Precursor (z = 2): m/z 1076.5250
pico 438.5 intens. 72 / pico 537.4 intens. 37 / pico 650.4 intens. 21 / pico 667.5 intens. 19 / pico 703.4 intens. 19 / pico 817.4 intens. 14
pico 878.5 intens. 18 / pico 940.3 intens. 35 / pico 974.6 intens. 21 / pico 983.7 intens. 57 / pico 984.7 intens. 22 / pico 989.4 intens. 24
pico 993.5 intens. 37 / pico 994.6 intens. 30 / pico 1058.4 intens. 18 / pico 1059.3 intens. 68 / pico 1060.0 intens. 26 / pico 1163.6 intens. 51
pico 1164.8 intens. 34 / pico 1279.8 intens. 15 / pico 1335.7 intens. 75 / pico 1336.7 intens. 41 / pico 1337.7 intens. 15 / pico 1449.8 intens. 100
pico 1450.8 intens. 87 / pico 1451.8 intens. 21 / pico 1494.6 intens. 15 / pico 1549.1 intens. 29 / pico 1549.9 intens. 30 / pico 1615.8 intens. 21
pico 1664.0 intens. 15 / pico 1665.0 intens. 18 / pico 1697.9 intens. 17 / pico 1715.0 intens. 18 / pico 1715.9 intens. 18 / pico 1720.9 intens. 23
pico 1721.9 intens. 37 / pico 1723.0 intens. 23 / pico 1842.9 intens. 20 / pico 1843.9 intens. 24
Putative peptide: SVSSAGDVNGDGLDDLIVGAYK
Certainty: 99%
PTMs: none; Formula: C91H146N24O36; Calculated mass: 2151.0332 Da; Error: +1.1 ppm; Cleavages seen: 13 of 21
Ions assigned:
mz,ion
438.5,y4
537.4,y5
650.4,y6
703.4,b8
817.4,b9
878.5,y8
940.3,y19++
974.6,y20-H2O++
983.7,y20++
989.4,b11
993.5,y9
994.6,y9 isotope
1163.6,y11
1164.8,y11 isotope
1335.7,y13
1336.7,y13 isotope
1449.8,y14
1450.8,y14 isotope
1615.8,b17
1664.0,y16
1665.0,y16 isotope
1697.9,b18-NH3
1715.0,b18
1715.9,b18 isotope
1720.9,y17
1842.9,b20
1843.9,b20 isotope

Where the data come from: Species listed for the study: Bathymodiolus thermophilus and Bathymodiolus azoricus. The sample: material: gill tissue. Digest: trypsin. MS2 resolution: low (0.5 m/z tolerance).